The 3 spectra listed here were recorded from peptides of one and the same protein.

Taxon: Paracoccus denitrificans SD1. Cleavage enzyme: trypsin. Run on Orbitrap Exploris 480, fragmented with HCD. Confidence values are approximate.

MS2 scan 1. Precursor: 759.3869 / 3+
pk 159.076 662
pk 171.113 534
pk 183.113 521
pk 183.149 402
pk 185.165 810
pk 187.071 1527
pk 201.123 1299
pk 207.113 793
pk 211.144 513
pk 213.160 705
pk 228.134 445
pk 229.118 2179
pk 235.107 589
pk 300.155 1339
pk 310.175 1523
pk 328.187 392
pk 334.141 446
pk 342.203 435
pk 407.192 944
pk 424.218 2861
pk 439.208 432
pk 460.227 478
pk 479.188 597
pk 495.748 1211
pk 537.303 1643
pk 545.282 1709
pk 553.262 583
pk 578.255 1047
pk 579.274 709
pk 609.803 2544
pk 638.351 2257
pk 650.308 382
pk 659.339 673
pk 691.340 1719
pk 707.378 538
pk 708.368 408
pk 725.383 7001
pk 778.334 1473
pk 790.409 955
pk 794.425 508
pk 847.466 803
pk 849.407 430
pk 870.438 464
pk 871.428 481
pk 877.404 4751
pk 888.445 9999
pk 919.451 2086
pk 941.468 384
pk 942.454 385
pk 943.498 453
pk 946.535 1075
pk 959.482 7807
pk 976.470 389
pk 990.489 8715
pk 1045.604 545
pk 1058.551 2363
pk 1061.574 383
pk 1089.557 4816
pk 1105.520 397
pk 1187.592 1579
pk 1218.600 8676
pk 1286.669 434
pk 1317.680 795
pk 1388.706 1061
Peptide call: DALPDHEVLVEVAYSTLNYK (near certain, 99%)
Annotation:
pk 159.076 662 a2
pk 171.113 534 int. VA
pk 183.113 521 n/a
pk 183.149 402 int. LP-CO
pk 185.165 810 int. VL-CO
pk 187.071 1527 b2
pk 201.123 1299 int. EV-CO
pk 207.113 793 int. AY-CO
pk 211.144 513 int. LP
pk 213.160 705 int. VL
pk 228.134 445 int. LN
pk 229.118 2179 int. EV
pk 235.107 589 int. AY
pk 300.155 1339 b3
pk 310.175 1523 y2
pk 328.187 392 int. VEV
pk 334.141 446 n/a
pk 342.203 435 int. EVL
pk 407.192 944 y3-NH3
pk 424.218 2861 y3
pk 439.208 432 b8²⁺
pk 460.227 478 n/a
pk 479.188 597 int. PDHE
pk 495.748 1211 b9²⁺
pk 537.303 1643 y4
pk 545.282 1709 b10²⁺
pk 553.262 583 n/a
pk 578.255 1047 int. PDHEV
pk 579.274 709 n/a
pk 609.803 2544 b11²⁺
pk 638.351 2257 y5
pk 650.308 382 n/a
pk 659.339 673 b12²⁺
pk 691.340 1719 int. PDHEVL
pk 707.378 538 y6-H2O
pk 708.368 408 n/a
pk 725.383 7001 y6
pk 778.334 1473 b7
pk 790.409 955 n/a
pk 794.425 508 n/a
pk 847.466 803 n/a
pk 849.407 430 a8
pk 870.438 464 n/a
pk 871.428 481 y7-NH3
pk 877.404 4751 b8
pk 888.445 9999 y7
pk 919.451 2086 n/a
pk 941.468 384 y8-H2O
pk 942.454 385 y8-NH3
pk 943.498 453 n/a
pk 946.535 1075 n/a
pk 959.482 7807 y8
pk 976.470 389 n/a
pk 990.489 8715 b9
pk 1045.604 545 n/a
pk 1058.551 2363 y9
pk 1061.574 383 n/a
pk 1089.557 4816 b10
pk 1105.520 397 n/a
pk 1187.592 1579 y10
pk 1218.600 8676 b11
pk 1286.669 434 y11
pk 1317.680 795 n/a
pk 1388.706 1061 b13

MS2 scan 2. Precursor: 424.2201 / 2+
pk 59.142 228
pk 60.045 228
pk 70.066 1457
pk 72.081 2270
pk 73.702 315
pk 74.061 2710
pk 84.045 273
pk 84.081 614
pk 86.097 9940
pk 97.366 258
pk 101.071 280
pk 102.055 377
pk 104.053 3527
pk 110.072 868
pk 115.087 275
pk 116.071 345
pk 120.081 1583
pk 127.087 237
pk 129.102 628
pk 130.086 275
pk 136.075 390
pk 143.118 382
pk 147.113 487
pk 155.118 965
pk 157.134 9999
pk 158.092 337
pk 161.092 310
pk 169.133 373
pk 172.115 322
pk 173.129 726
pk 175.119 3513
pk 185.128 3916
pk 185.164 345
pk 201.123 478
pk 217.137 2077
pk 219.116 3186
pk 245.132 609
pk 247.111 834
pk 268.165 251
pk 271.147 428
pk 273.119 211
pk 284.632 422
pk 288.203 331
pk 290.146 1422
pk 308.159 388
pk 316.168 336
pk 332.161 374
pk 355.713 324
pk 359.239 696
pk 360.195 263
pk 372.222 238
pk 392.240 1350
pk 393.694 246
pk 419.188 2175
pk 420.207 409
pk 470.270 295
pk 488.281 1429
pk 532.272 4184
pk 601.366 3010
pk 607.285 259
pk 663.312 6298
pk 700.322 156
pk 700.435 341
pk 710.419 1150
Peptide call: ALMIEDR (near certain, 99%)
Annotation:
pk 59.142 228 n/a
pk 60.045 228 n/a
pk 70.066 1457 n/a
pk 72.081 2270 n/a
pk 73.702 315 n/a
pk 74.061 2710 n/a
pk 84.045 273 imm. E-H2O
pk 84.081 614 n/a
pk 86.097 9940 imm. L/I
pk 97.366 258 n/a
pk 101.071 280 n/a
pk 102.055 377 imm. E
pk 104.053 3527 imm. M
pk 110.072 868 n/a
pk 115.087 275 n/a
pk 116.071 345 n/a
pk 120.081 1583 n/a
pk 127.087 237 n/a
pk 129.102 628 n/a
pk 130.086 275 n/a
pk 136.075 390 n/a
pk 143.118 382 n/a
pk 147.113 487 n/a
pk 155.118 965 n/a
pk 157.134 9999 a2
pk 158.092 337 y1-NH3
pk 161.092 310 n/a
pk 169.133 373 n/a
pk 172.115 322 n/a
pk 173.129 726 n/a
pk 175.119 3513 y1
pk 185.128 3916 b2
pk 185.164 345 n/a
pk 201.123 478 n/a
pk 217.137 2077 int. LM-CO
pk 219.116 3186 n/a
pk 245.132 609 int. LM
pk 247.111 834 n/a
pk 268.165 251 n/a
pk 271.147 428 n/a
pk 273.119 211 y2-NH3
pk 284.632 422 n/a
pk 288.203 331 n/a
pk 290.146 1422 y2
pk 308.159 388 n/a
pk 316.168 336 b3
pk 332.161 374 y5²⁺
pk 355.713 324 n/a
pk 359.239 696 n/a
pk 360.195 263 n/a
pk 372.222 238 n/a
pk 392.240 1350 n/a
pk 393.694 246 n/a
pk 419.188 2175 y3
pk 420.207 409 n/a
pk 470.270 295 n/a
pk 488.281 1429 n/a
pk 532.272 4184 y4
pk 601.366 3010 n/a
pk 607.285 259 n/a
pk 663.312 6298 y5
pk 700.322 156 n/a
pk 700.435 341 n/a
pk 710.419 1150 n/a

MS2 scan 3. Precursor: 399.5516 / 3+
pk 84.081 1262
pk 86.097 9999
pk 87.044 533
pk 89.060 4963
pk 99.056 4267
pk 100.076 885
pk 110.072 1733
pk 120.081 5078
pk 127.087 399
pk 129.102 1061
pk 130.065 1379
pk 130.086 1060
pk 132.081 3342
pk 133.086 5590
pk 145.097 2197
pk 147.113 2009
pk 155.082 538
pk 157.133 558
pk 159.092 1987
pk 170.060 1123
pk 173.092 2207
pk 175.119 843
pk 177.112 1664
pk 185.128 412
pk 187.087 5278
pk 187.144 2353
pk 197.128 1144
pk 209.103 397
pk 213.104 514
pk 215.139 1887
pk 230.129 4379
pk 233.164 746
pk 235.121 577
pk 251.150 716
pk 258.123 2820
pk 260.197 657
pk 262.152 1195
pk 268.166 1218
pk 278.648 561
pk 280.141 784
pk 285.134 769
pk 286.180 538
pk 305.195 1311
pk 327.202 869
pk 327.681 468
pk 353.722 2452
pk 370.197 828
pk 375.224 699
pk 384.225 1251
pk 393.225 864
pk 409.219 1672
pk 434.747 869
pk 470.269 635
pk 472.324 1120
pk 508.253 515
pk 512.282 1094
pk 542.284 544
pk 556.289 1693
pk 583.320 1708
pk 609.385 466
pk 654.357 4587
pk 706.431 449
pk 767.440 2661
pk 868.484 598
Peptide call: AWATLAAHLDK (near certain, 98%)
Annotation:
pk 84.081 1262 imm. K-NH3
pk 86.097 9999 imm. L/I
pk 87.044 533 n/a
pk 89.060 4963 n/a
pk 99.056 4267 n/a
pk 100.076 885 n/a
pk 110.072 1733 imm. H
pk 120.081 5078 n/a
pk 127.087 399 n/a
pk 129.102 1061 y1-H2O
pk 130.065 1379 n/a
pk 130.086 1060 y1-NH3
pk 132.081 3342 n/a
pk 133.086 5590 n/a
pk 145.097 2197 n/a
pk 147.113 2009 y1
pk 155.082 538 n/a
pk 157.133 558 n/a
pk 159.092 1987 imm. W
pk 170.060 1123 n/a
pk 173.092 2207 n/a
pk 175.119 843 n/a
pk 177.112 1664 n/a
pk 185.128 412 n/a
pk 187.087 5278 n/a
pk 187.144 2353 n/a
pk 197.128 1144 n/a
pk 209.103 397 n/a
pk 213.104 514 n/a
pk 215.139 1887 n/a
pk 230.129 4379 a2
pk 233.164 746 n/a
pk 235.121 577 n/a
pk 251.150 716 n/a
pk 258.123 2820 b2
pk 260.197 657 n/a
pk 262.152 1195 n/a
pk 268.166 1218 n/a
pk 278.648 561 n/a
pk 280.141 784 int. AAH
pk 285.134 769 n/a
pk 286.180 538 n/a
pk 305.195 1311 n/a
pk 327.202 869 n/a
pk 327.681 468 y6²⁺
pk 353.722 2452 n/a
pk 370.197 828 n/a
pk 375.224 699 y3
pk 384.225 1251 y7²⁺
pk 393.225 864 int. LAAH
pk 409.219 1672 n/a
pk 434.747 869 y8²⁺
pk 470.269 635 y9²⁺
pk 472.324 1120 n/a
pk 508.253 515 n/a
pk 512.282 1094 y4
pk 542.284 544 n/a
pk 556.289 1693 n/a
pk 583.320 1708 y5
pk 609.385 466 n/a
pk 654.357 4587 y6
pk 706.431 449 n/a
pk 767.440 2661 y7
pk 868.484 598 y8

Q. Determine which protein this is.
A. Alcohol dehydrogenase GroES domain protein (Pden_1107, A1B121).

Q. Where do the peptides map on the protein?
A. ALMIEDR (7-13), DALPDHEVLVEVAYSTLNYK (27-46), AWATLAAHLDK (284-294).

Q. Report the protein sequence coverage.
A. They cover 38 of 331 residues (11%).